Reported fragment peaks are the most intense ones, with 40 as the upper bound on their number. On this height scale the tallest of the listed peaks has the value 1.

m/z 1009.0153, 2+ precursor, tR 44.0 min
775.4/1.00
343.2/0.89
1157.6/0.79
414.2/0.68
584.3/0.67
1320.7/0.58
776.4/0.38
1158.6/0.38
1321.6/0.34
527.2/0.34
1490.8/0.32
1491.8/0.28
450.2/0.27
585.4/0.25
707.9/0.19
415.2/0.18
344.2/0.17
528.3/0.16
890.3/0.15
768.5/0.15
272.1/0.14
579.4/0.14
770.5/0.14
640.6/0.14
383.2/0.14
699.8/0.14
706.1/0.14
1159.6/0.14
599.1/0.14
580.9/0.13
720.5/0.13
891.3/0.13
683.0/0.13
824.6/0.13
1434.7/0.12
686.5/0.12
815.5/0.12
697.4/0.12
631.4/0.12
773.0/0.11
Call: [Carbamyl]-DIAALGIYPAVDPLDSTSR
Estimated confidence: 90%
Modified residues: carbamylation on the N-terminus
Monoisotopic mass: 2016.0164 Da
Mass error: -0.2 ppm
Share of listed intensity explained: 76%
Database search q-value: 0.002
Precursor neutral mass: 2016.016 Da
Stretches of unproven order: D1-I2, P9-V11, P13-D15, S16-R19
Explained peaks: 450.2 y4 | 775.4 y7 +PLD | 890.3 y8 +D | 1157.6 y11 +PAV | 579.4 y11++ | 1320.7 y12 +Y | 1490.8 y14 +GI | 272.1 b2 +[Carbamyl]-DI | 343.2 b3 +A | 414.2 b4 +A | 527.2 b5 +L | 584.3 b6 +G | 697.4 b7 +I | 1434.7 b14-H2O | 415.2 b4 M+1 | 528.3 b5 M+1 | 585.4 b6 M+1 | 776.4 y7 M+1 | 1158.6 y11 M+1 | 1321.6 y12 M+1 | 1491.8 y14 M+1

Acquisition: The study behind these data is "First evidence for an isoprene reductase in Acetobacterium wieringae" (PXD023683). Sample details: organism: enrichment culture (Acetobacterium wieringae and Comamonas sp.); material: cells; medium: H2/bicarbonate minimal medium; treatment: no isoprene; time: 10 days. Proteins were cut into peptides with trypsin. Recorded with HCD fragmentation (instrument: Orbitrap Fusion Lumos). Fragment masses are of low resolution, good to about 0.5 m/z.